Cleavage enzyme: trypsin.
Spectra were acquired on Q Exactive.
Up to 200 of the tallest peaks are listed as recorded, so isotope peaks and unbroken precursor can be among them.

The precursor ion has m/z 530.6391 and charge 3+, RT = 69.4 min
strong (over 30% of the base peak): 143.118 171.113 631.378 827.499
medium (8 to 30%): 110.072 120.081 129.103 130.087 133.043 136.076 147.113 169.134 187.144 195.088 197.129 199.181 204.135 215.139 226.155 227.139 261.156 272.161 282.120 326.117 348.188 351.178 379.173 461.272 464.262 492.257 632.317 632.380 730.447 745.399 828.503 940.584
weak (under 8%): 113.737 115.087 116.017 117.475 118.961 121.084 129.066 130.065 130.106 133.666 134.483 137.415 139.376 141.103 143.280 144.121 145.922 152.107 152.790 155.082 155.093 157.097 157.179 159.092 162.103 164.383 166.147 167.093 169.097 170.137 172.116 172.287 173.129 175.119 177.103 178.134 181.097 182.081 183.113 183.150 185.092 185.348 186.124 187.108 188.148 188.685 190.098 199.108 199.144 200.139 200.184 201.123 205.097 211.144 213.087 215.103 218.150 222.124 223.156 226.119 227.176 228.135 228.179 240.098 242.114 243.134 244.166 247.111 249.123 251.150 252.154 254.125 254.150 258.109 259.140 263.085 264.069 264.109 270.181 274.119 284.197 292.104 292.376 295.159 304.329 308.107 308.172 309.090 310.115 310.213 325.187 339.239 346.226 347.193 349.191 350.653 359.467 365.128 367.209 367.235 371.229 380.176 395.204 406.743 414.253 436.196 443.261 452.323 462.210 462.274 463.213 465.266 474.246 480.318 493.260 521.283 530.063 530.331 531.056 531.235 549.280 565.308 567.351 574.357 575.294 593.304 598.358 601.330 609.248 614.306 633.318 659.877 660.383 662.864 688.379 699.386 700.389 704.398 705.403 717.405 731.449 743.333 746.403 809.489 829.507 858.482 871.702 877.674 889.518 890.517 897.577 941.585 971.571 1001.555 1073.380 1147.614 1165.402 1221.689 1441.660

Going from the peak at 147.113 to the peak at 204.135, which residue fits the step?
Observed 57.022, residue mass 57.021, matched to glycine (G).

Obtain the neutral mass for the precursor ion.
Subtract 1.00728 from the m/z and multiply the result by 3: 1588.895 Da.

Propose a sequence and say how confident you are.
GLTPSGHLPVGLLSGGK (99%)

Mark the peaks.
Imm-H: 110.07
y1-H2O: 129.10
y1-NH3: 130.09
y1-H2O isotope: 130.11
a2: 143.12
a2 isotope: 144.12
y1: 147.11
int. VG: 157.10
int. GH-CO: 167.09
int. PV-CO: 169.13
int. PV-CO isotope: 170.14
b2: 171.11
b2 isotope: 172.12
int. LS-CO: 173.13
int. TP-H2O: 181.10
int. LS-H2O: 183.11
int. LP-CO: 183.15
int. PS: 185.09
y2-H2O: 186.12
y2-NH3: 187.11
int. LT-CO: 187.14
int. LT-CO isotope: 188.15
int. GH: 195.09
int. PV: 197.13
int. TP: 199.11
int. LL-CO: 199.18
int. LL-CO isotope: 200.18
int. LS: 201.12
y2: 204.14
int. LP: 211.14
int. LT: 215.14
int. HL-CO: 223.16
int. LL: 227.18
int. LL isotope: 228.18
int. PSG: 242.11
a3: 244.17
int. HL: 251.15
int. HL isotope: 252.15
b3-H2O: 254.15
y3: 261.16
int. SGH-H2O: 264.11
int. VGL: 270.18
b3: 272.16
int. SGH: 282.12
int. GLL: 284.20
int. GHL: 308.17
int. LPV: 310.21
y4: 348.19
y4 isotope: 349.19
int. LPVG: 367.24
int. GLLS: 371.23
int. PSGH: 379.17
int. PSGH isotope: 380.18
int. SGHL: 395.20
y9^2+: 414.25
y5-H2O: 443.26
y5: 461.27
y5 isotope: 462.27
int. PVGLL: 480.32
int. PSGHL: 492.26
int. PSGHL isotope: 493.26
int. PVGLLS: 567.35
y6: 574.36
y7: 631.38
b7-H2O: 632.32
y7 isotope: 632.38
b7-H2O isotope: 633.32
y14^2+: 659.88
y14^2+ isotope: 660.38
y8: 730.45
y8 isotope: 731.45
b8-H2O: 745.40
b8-H2O isotope: 746.40
y9-H2O: 809.49
y9: 827.50
y9 isotope: 828.50
y9 2nd isotope: 829.51
y10: 940.58
y10 isotope: 941.59
y13: 1221.69

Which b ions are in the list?
b2 and b3.

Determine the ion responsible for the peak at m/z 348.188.
Ion: y4. m/z: 348.188. Corresponds to the last 4 residues (SGGK), charge 1+.

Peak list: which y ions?
y1, y2, y3, y4, y5, y6, y7, y8, y9, y10, y13 and y14.